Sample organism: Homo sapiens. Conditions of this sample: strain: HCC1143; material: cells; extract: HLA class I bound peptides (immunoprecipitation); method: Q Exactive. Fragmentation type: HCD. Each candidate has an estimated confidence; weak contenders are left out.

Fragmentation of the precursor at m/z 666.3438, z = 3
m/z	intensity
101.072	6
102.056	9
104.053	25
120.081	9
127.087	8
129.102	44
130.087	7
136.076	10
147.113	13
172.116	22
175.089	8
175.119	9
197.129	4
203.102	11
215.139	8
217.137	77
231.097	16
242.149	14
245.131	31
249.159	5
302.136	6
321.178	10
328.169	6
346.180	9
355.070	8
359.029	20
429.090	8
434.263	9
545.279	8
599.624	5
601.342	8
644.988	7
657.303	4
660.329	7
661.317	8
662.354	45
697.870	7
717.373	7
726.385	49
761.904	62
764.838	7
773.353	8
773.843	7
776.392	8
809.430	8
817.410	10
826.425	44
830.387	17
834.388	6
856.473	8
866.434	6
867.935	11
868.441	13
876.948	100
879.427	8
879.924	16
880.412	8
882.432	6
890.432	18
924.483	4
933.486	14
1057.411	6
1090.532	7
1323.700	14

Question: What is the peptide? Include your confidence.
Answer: MLTEAGAPELQRHELSSK (firm, 99%)

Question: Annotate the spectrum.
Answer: 101.072 = imm Q, 102.056 = imm E, 104.053 = imm M, 129.102 = y1-H2O, 130.087 = y1-NH3, 147.113 = y1, 197.129 = int LT-H2O, 203.102 = int TE-CO, 215.139 = int LT, 217.137 = a2, 231.097 = int TE, 242.149 = int LQ, 245.131 = b2, 302.136 = int TEA, 321.178 = y3, 328.169 = b3-H2O, 346.180 = b3, 434.263 = y4, 662.354 = y11++, 697.870 = y12++, 717.373 = y13-H2O++, 726.385 = y13++, 761.904 = y14++, 817.410 = y15-H2O++, 826.425 = y15++, 856.473 = y7, 867.935 = y16-H2O++, 868.441 = y16-NH3++, 876.948 = y16++, 882.432 = b16++, 924.483 = y17-H2O++, 933.486 = y17++, 1323.700 = y11

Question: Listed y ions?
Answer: y1, y3, y4, y7, y11, y12, y13, y14, y15, y16 and y17.

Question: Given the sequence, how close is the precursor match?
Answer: m/z (calc) = 666.3422; error = +2.4 ppm.